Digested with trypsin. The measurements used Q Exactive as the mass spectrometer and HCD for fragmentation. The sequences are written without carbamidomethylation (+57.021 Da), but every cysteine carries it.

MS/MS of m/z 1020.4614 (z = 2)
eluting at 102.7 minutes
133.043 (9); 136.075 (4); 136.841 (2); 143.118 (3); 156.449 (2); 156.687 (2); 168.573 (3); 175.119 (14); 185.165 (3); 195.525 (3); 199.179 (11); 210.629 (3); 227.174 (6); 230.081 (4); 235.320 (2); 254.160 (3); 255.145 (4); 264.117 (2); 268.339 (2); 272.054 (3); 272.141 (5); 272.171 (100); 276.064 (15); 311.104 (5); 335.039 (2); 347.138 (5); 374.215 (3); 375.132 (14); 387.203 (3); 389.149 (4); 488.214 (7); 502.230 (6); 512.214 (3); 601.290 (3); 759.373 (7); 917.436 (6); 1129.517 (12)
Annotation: 133.043 [imm. C(cam)]; 136.075 [imm. Y]; 175.119 [y1]; 199.179 [a2]; 227.174 [b2]; 254.160 [y2-18]; 255.145 [y2-17]; 272.171 [y2]; 276.064 [int CD]; 311.104 [int YM(ox)]; 375.132 [int CDV]; 387.203 [b3]; 389.149 [int ICD]; 488.214 [int ICDV]; 502.230 [b4]; 601.290 [b5]; 759.373 [y7]; 917.436 [y9]; 1129.517 [y11]
Proposed peptide: LICDVYM(ox)PDGTPFAGDPR
Certainty: 0.99
Chemical formula: C89H134N22O29S2
Mass error: -2.3 ppm
Bonds covered: 9 of 17
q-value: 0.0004
Measured neutral mass: 2038.908 Da
Residues the ladder does not order: Y6-M7, P8-D9, G10-T11, P12-D16